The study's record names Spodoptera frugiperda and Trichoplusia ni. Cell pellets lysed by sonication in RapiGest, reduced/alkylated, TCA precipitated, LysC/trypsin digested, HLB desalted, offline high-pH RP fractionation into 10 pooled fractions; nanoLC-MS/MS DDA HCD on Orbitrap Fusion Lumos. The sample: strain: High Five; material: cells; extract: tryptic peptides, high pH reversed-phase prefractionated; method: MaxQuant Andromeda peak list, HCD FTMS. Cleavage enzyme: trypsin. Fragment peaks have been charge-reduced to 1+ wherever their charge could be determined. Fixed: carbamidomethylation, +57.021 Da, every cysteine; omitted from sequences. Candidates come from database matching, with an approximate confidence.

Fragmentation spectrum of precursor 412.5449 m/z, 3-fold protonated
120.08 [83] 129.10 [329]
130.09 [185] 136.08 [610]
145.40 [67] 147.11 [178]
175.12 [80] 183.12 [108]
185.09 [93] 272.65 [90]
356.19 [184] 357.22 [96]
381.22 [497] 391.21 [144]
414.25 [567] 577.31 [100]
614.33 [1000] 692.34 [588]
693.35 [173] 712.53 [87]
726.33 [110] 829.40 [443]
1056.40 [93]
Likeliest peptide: RSLGYDHLM(+15.99)K
Estimated probability: 99%
Other candidates: none close
Modified residues: oxidation on M9 | Precursor error: +0.0 ppm | Share of listed intensity explained: 56% | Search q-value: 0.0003 | Protein: Uncharacterized protein LOC113500331 (LOC113500331, A0A7E5W884) | Residues: 484-493 | Taxon: Trichoplusia ni | Measured neutral mass: 1234.613 Da
Assignments: {"129.10": "y1-H2O", "130.09": "y1-NH3", "136.08": "Y immonium", "147.11": "y1", "272.65": "y4++", "357.22": "b3", "391.21": "precursor-CH4SO+++", "414.25": "b4", "577.31": "b5", "692.34": "b6", "829.40": "b7"}